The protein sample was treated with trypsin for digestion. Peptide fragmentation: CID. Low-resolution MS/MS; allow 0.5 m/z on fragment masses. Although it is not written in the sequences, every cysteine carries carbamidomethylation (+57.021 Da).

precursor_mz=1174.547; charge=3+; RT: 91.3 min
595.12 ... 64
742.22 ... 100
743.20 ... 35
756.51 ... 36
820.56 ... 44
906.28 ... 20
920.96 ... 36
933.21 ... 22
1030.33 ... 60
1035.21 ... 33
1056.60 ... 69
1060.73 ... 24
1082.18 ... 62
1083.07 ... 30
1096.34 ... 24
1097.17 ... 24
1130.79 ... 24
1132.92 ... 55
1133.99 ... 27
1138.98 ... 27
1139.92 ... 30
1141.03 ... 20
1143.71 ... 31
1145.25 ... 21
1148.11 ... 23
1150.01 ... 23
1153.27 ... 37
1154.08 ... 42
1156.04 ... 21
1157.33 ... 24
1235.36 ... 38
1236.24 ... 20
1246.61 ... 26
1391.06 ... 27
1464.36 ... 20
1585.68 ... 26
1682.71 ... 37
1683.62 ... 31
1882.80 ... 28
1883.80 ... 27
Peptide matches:
1. [Gln->pyro-Glu]-QHTVVDDAWFCNLITVQGPGTSAEAVFPCYR - 0.60
Peak identities:
595.12 ... 64 <y(4)>
742.22 ... 100 <y(5)>
743.20 ... 35 <y(5) 13C>
756.51 ... 36 <y(14) 2+>
820.56 ... 44 <y(15) 2+>
906.28 ... 20 <?>
920.96 ... 36 <?>
933.21 ... 22 <?>
1030.33 ... 60 <?>
1035.21 ... 33 <?>
1056.60 ... 69 <?>
1060.73 ... 24 <?>
1082.18 ... 62 <?>
1083.07 ... 30 <?>
1096.34 ... 24 <?>
1097.17 ... 24 <?>
1130.79 ... 24 <?>
1132.92 ... 55 <?>
1133.99 ... 27 <?>
1138.98 ... 27 <?>
1139.92 ... 30 <?>
1141.03 ... 20 <?>
1143.71 ... 31 <?>
1145.25 ... 21 <?>
1148.11 ... 23 <?>
1150.01 ... 23 <?>
1153.27 ... 37 <?>
1154.08 ... 42 <?>
1156.04 ... 21 <?>
1157.33 ... 24 <?>
1235.36 ... 38 <?>
1236.24 ... 20 <?>
1246.61 ... 26 <?>
1391.06 ... 27 <b(26) 2+>
1464.36 ... 20 <b(27) 2+>
1585.68 ... 26 <?>
1682.71 ... 37 <b(14)>
1683.62 ... 31 <b(14) 13C>
1882.80 ... 28 <b(16)>
1883.80 ... 27 <b(16) 13C>